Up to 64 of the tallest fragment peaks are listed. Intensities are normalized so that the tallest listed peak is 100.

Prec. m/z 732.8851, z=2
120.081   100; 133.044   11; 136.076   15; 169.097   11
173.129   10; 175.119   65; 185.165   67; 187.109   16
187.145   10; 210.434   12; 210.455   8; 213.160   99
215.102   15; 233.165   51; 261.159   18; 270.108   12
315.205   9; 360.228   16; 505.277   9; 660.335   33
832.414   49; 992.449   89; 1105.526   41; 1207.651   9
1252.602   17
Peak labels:
* 175.119 = y1
* 660.335 = y5
* 832.414 = y7
* 992.449 = y8
* 1105.526 = y9
* 1252.602 = y10
* 213.160 = b2
* 360.228 = b3
* 185.165 = a2
* 233.165 = LF-CO internal
* 261.159 = LF internal
* 120.081 = immonium F
* 133.044 = immonium C(cam)
Best match: VLFIC[Carbamidomethyl]TANELER
Confidence: 0.90
Molecular formula: C64H105N17O20S | Monoisotopic mass: 1463.7443 Da | Mass error: +7.8 ppm | Intensity explained: 83% | Cleavages seen: 6 of 11 | Protein: Lon protease homolog, mitochondrial (PHATRDRAFT_18202, B7FSL4) | Precursor neutral mass: 1463.756 Da | Residues the ladder does not order: V1-L2, T6-A7, N8-E11

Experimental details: This one is from Phaeodactylum tricornutum. Sample details: strain: Pt1 CCMP2561; material: cells; time: 7 days. Enzyme: trypsin. These are HCD spectra acquired on Q Exactive HF.